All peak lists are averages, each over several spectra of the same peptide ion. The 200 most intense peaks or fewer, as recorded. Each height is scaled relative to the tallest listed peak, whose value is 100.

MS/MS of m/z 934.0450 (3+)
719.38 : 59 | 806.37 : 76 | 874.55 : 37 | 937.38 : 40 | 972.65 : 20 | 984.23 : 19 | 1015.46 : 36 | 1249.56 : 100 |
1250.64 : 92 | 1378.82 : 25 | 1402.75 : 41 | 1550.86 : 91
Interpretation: DGSEGMLGAGTGMDANGGNGNMSSEEQAR - tentative, 60%
Assignments:
y6: 719.38
y7: 806.37
y8: 937.38
b12-H2O: 1015.46

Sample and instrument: The sample under study is from Escherichia coli. Precursor fragmentation: HCD. Fragment masses are of low resolution, good to about 0.5 m/z.